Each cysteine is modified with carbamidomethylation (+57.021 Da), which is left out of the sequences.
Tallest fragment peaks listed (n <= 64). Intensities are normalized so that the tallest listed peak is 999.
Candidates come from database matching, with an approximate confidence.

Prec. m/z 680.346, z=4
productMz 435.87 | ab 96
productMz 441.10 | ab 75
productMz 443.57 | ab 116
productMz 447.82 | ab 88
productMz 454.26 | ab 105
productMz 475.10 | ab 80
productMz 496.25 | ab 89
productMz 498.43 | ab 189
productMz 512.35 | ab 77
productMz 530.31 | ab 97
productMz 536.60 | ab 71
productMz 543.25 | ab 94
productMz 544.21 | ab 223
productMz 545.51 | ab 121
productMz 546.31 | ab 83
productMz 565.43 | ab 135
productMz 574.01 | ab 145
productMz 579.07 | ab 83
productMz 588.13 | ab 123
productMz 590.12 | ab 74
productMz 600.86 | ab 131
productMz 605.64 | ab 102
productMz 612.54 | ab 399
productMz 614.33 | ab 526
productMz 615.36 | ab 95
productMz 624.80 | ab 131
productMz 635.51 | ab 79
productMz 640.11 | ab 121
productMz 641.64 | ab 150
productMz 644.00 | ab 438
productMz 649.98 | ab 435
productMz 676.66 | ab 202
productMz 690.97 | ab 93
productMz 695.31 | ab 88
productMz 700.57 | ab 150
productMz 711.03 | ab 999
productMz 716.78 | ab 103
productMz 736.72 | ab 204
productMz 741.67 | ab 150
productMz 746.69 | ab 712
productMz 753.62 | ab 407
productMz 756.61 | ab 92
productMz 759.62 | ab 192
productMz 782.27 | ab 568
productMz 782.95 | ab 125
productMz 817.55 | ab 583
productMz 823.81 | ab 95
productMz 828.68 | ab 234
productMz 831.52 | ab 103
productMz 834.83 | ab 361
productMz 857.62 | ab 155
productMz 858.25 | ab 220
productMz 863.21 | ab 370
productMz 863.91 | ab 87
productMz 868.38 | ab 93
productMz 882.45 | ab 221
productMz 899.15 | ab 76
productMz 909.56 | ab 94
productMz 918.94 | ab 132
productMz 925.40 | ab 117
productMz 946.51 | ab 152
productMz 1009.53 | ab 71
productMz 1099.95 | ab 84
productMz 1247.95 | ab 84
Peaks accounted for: y13^2 at 711.03; y14^2 +A at 746.69; y15^2 +A at 782.27; y16^2 +A at 817.55; b4 at 443.57; b7 +AEG at 700.57; b9 +AG at 828.68; b14^2 at 614.33; b15^2 +A at 649.98; b19^2 at 834.83; b24^2 at 1099.95; b14-18^2 at 605.64; b8-18 or y24-18^3 at 753.62
Candidate: LSLEAEGAGEGAAAAGAELSALEEAFRK, probability 90%
Calculated mass: 2717.3508 Da
Bond coverage: 9 of 27
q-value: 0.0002
Protein match: Tubulin polymerization-promoting protein (TPPP, Q27957)
Taxon: Bos taurus
Order not shown by the fragments: L1-E4, A5-G7, A8-G9, E10-A12, G16-L19, S20-E24, A25-K28

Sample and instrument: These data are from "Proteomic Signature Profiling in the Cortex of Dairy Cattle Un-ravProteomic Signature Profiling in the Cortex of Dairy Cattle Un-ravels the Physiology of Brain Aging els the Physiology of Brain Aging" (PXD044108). The sample was sourced from Bos taurus. Sample conditions: material: brain cortex; health: healthy; treatment: aged (16-24 years). Protease for the digest: trypsin. The spectra come from LTQ Orbitrap, and fragmentation was by CID. Fragment masses are of low resolution, good to about 0.5 m/z.